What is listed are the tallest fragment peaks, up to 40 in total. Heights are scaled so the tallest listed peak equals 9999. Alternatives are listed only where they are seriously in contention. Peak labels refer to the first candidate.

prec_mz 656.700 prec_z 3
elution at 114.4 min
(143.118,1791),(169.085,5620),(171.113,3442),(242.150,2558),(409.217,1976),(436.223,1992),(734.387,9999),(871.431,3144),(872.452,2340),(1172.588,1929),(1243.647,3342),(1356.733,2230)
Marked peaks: a2 (143.118), b2 (171.113), b3 (242.150), y3 (409.217), y7^2 (436.223), y6 (734.387), y7 (871.431), y10 (1172.588), y11 (1243.647), y12 (1356.733)
Putative peptide: VAAATVVLASTLHPLDYAR
Estimated confidence: probable
Mods: none | Calculated monoisotopic mass: 1967.0840 Da | Share of listed intensity explained: 80% | Protein's organism: Chlamydomonas reinhardtii | Precursor neutral mass: 1967.078 Da | Order not fixed by the main ion series: V1-A2, A4-V7, S10-L12, P14-D16, Y17-R19

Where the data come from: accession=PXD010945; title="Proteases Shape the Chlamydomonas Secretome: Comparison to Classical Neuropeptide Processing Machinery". Biological source: Chlamydomonas reinhardtii. Sample conditions: material: soluble secretome of mating gametes; extract: SDS-PAGE gel slice, tryptic digest. Proteins were proteolysed with trypsin. Recorded on Orbitrap Fusion.